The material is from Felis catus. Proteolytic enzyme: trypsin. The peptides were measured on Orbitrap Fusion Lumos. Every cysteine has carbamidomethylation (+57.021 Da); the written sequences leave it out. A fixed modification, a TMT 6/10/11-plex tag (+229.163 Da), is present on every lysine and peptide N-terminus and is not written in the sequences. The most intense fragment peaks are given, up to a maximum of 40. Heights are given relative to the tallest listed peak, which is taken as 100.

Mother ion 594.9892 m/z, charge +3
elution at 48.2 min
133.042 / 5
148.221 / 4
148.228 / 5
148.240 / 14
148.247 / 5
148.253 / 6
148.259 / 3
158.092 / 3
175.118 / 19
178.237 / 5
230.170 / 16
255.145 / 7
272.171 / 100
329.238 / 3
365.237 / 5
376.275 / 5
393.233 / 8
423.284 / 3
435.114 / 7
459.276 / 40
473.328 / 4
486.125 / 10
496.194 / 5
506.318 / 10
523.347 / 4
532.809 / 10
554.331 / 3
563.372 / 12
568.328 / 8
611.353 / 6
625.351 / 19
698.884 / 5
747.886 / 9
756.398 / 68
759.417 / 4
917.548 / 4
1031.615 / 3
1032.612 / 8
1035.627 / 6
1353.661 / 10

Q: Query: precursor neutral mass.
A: M = (m/z − 1.00728) × 3 = 1781.946 Da.

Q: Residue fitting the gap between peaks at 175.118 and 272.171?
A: That is a gap of 97.053, so it matches proline (P) (residue mass 97.053).

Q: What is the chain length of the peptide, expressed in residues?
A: 12 amino acid residues.

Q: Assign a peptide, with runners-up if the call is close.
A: GKSADFANFDPR
Match probability: 99%

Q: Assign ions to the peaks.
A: 175.118 y1; 272.171 y2; 917.548 b5; 459.276 b5++; 532.809 b6++; 568.328 b7++; 625.351 b8++; 698.884 b9++; 756.398 b10++; 158.092 y1-NH3; 255.145 y2-NH3; 747.886 b10-NH3++; 230.170 whole tag

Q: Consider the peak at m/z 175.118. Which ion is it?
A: It is y1 at m/z 175.118: the last residue (R), charge 1+.

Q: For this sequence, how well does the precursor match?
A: The mass error is -0.5 ppm, as the calculated m/z is 594.9895.

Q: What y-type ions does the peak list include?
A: y1 and y2.

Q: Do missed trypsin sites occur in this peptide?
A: Cleavage was missed after K2, for a total of 1.